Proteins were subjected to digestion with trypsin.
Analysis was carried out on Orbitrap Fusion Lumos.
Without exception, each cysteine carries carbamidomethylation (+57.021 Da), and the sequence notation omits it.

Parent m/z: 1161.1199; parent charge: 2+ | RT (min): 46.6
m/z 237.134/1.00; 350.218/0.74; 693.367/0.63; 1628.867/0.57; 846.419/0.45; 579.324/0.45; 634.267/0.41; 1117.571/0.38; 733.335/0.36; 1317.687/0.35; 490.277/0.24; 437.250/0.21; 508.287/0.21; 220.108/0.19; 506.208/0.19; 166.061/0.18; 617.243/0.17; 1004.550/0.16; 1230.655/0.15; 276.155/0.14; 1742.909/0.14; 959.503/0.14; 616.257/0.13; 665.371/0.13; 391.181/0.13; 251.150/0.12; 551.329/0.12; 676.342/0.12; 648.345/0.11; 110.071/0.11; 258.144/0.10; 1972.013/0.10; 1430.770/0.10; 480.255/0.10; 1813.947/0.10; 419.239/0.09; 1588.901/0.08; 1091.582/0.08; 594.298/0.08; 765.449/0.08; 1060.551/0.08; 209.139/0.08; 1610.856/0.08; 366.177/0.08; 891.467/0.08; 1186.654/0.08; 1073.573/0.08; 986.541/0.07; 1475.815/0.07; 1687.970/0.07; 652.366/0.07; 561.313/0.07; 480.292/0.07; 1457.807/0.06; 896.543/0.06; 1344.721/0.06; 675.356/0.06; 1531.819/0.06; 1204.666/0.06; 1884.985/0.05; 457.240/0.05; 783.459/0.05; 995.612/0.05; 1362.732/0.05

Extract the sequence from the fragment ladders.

The precursor appears at m/z 1161.1199 with charge 2+; its neutral mass is 2320.225 Da.

Start at 19.018 (water plus a proton) and follow the y series from the C-terminus:
y2 276.155: +257.137 = a gap, perhaps E + K, or R + T
y3 391.181: +115.026 = D
y4 506.208: +115.027 = D
y5 634.267: +128.059 = Q
y6 733.335: +99.068 = V
y7 846.419: +113.084 = L/I
y8 959.503: +113.084 = L/I
y9 1060.551: +101.048 = T
y10 1117.571: +57.020 = G
y11 1230.655: +113.084 = L/I
y12 1317.687: +87.032 = S
y13 1430.770: +113.083 = L/I
y14 1531.819: +101.049 = T
y15 1628.867: +97.048 = P
y16 1742.909: +114.042 = N
y17 1813.947: +71.038 = A
y18 1884.985: +71.038 = A
y19 1972.013: +87.028 = S
Gap between the last y ion and the whole peptide (MH+): 349.22 = a stretch of undetermined residues

The b-ion series, read from the N-terminus, with a start of 1.007 (one proton):
b2 237.134: +236.127 = a gap, perhaps H + V
b3 350.218: +113.084 = L/I
b4 437.250: +87.032 = S
b5 508.287: +71.037 = A
b6 579.324: +71.037 = A
b7 693.367: +114.043 = N
b9 891.467: +198.100 = a gap, perhaps P + T
b10 1004.550: +113.083 = L/I
b11 1091.582: +87.032 = S
b12 1204.666: +113.084 = L/I
b14 1362.732: +158.066 = a gap, perhaps A + S, or G + T
b15 1475.815: +113.083 = L/I
b16 1588.901: +113.086 = L/I
b17 1687.970: +99.069 = V

What the steps support is [236.127]LSAANPTLSLGTLLVQDD[257.137]; they leave the rest open. Mass does not tell L from I, so L stands for either.

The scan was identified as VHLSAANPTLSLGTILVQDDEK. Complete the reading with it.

236.127: VH, 236.127 by calculation
257.137: EK, 257.138 by calculation
The peptide's calculated mass is 2320.227 Da.

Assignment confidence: high
Peak annotations: b2 (237.134), b3 (350.218), b7 (693.367), y15 (1628.867), y7 (846.419), b6 (579.324), y5 (634.267), y10 (1117.571), y6 (733.335), y12 (1317.687), b5-H2O (490.277), b4 (437.250), b5 (508.287), y4 (506.208), y5-NH3 (617.243), b10 (1004.550), y11 (1230.655), y2 (276.155), y16 (1742.909), y8 (959.503), y5-H2O (616.257), a7 (665.371), y3 (391.181), internal HL (251.150), a6 (551.329), b7-NH3 (676.342), immonium H (110.071), y2-H2O (258.144), y19 (1972.013), y13 (1430.770), y17 (1813.947), b4-H2O (419.239), b16 (1588.901), b11 (1091.582), y9 (1060.551), a2 (209.139), y15-H2O (1610.856), b9 (891.467), b12-H2O (1186.654), b11-H2O (1073.573), b10-H2O (986.541), b15 (1475.815), b17 (1687.970), b6-H2O (561.313), a5 (480.292), b15-H2O (1457.807), b14-H2O (1344.721), b7-H2O (675.356), y14 (1531.819), b12 (1204.666), y18 (1884.985), b14 (1362.732)